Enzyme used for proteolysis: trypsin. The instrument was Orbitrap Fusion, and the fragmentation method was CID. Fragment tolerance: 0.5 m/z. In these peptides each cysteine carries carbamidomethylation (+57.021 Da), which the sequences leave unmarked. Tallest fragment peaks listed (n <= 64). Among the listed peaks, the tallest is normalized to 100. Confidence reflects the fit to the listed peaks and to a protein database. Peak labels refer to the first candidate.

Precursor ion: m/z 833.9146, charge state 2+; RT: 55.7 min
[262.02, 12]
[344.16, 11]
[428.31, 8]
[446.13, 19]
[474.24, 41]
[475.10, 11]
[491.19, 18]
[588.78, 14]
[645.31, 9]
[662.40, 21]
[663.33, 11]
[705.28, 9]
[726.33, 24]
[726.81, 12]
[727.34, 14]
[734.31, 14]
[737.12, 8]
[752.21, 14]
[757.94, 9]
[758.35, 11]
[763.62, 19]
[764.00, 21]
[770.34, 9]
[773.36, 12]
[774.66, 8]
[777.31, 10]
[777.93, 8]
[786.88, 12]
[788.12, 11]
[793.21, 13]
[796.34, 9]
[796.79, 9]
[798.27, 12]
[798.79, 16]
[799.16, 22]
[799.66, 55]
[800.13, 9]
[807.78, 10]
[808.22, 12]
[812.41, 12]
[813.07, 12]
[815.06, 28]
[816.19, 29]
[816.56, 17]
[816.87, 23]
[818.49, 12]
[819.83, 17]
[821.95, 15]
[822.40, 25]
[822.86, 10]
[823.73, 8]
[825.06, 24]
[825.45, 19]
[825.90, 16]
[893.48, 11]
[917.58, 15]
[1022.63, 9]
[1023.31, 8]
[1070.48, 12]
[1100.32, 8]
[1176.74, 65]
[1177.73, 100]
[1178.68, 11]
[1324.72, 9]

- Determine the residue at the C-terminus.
  Arginine, R.

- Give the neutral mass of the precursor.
  M = (m/z − 1.00728) × 2 = 1665.815 Da.

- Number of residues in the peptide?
  Length: 16 residues.

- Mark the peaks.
  262.02 = y2 +SR; 474.24 = y4 +LV; 758.35 = y7 +NGI; 1176.74 = y11; 588.78 = y11(2+); 662.40 = y12(2+) +F; 344.16 = b4; 491.19 = b5 +F; 1023.31 = b10; 734.31 = b7-NH3; 825.06 = precursor-H2O(2+); 475.10 = y4 13C

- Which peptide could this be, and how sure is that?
  * NGGDFPYTGNGILVSR (99%)

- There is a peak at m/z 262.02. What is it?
  Peak at m/z 262.02, assigned y2: the last 2 residues (SR), charge 1+.

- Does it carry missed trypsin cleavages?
  Count: 0.